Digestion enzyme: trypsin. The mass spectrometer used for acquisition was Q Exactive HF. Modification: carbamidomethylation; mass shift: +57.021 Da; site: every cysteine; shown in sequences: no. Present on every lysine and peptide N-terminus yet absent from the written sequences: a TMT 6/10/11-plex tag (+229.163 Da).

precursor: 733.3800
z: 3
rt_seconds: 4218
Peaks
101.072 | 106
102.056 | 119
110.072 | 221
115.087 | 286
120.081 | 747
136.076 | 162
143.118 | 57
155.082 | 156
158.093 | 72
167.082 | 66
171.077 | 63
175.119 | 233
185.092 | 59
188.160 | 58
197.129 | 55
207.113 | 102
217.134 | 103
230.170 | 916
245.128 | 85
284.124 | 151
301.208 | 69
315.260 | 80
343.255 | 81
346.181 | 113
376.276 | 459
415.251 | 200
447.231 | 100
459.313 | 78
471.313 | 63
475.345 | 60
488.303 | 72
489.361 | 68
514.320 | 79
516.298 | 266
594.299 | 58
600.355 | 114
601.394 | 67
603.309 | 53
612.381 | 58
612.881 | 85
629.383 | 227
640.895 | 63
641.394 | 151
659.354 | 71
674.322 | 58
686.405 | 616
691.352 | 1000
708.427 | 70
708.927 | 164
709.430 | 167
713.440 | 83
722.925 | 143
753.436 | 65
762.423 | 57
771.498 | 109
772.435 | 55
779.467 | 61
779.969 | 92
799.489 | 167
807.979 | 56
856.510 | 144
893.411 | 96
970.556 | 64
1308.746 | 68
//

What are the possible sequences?
- GQTLGLGNTSFSDPFTGGGR (good)

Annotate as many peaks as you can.
101.072,Imm-Q
120.081,Imm-F
158.093,y1-NH3
175.119,y1
217.134,internal PF-CO
230.170,whole tag
245.128,internal PF
346.181,y4
415.251,b2
447.231,y5
488.303,a3
516.298,b3
594.299,y6
629.383,b4
674.322,y7-NH3
686.405,b5
691.352,y7
771.498,a6
799.489,b6
856.510,b7
893.411,y9
970.556,b8

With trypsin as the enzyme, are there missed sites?
The peptide contains none.